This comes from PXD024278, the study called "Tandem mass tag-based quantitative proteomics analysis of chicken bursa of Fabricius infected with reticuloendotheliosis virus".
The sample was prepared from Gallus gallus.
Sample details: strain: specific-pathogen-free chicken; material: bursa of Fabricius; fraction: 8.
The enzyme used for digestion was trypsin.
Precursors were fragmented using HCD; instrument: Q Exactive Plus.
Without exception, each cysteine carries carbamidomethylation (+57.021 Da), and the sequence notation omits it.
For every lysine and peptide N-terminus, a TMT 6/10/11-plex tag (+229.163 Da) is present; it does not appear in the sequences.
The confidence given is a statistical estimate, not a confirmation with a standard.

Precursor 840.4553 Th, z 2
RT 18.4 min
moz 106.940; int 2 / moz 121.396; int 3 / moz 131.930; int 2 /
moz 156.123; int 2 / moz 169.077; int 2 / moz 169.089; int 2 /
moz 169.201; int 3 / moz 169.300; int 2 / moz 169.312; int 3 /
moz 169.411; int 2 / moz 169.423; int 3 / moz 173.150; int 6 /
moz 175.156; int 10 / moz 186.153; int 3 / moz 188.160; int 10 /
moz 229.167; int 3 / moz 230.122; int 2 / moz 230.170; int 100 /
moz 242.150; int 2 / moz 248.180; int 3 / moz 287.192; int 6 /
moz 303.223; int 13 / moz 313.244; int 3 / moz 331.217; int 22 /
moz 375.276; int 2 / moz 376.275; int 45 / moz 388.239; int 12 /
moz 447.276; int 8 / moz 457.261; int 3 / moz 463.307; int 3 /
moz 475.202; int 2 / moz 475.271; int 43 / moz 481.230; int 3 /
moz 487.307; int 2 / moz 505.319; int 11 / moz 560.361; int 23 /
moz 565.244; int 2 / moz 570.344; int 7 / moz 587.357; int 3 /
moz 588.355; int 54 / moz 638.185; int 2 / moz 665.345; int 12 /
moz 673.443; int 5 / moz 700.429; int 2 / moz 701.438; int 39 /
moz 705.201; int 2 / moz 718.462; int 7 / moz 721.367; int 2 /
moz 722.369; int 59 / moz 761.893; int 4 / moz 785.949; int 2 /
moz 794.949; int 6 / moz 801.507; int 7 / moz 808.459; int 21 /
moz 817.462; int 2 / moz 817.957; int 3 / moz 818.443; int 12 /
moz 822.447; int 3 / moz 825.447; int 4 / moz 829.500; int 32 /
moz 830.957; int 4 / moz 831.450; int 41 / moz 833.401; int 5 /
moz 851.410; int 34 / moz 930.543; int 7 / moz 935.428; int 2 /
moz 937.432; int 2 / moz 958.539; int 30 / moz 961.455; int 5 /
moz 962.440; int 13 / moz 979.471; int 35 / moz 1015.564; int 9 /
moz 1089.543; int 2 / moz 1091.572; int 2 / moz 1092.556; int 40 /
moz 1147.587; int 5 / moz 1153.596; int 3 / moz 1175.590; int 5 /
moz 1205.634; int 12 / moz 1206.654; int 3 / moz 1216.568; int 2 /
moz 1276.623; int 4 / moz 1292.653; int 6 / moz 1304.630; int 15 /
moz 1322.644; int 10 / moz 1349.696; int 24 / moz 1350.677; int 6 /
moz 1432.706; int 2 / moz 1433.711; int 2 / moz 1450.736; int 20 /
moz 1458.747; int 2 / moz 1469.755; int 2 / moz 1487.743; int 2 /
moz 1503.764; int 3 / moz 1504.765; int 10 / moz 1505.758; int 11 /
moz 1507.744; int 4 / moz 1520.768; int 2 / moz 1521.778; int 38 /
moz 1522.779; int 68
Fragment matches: 376.275 (y1+), 505.319 (y2+), 665.345 (y3+), 722.369 (y4+), 851.410 (y5+), 979.471 (y6+), 1092.556 (y7+), 1205.634 (y8+), 1349.696 (y10+), 331.217 (b1+), 388.239 (b2+), 475.271 (b3+), 588.355 (b4+), 701.438 (b5+), 829.500 (b6+), 958.539 (b7+), 1015.564 (b8+), 1175.590 (b9+), 1304.630 (b10+), 487.307 (y2-H2O+), 833.401 (y5-H2O+), 961.455 (y6-H2O+), 962.440 (y6-NH3+), 481.230 (y6-H2O++), 457.261 (b3-H2O+), 570.344 (b4-H2O+), 303.223 (a1+), 447.276 (a3+), 560.361 (a4+), 673.443 (a5+), 801.507 (a6+), 930.543 (a7+), 831.450 (prec-H2O++), 242.150 (int(LQ)), 230.170 (tag ion)
First choice: TGSILQEGCEK
Certainty: almost certain
Modifications: only the fixed ones
Precursor mass error: -0.3 ppm
Taxon: Gallus gallus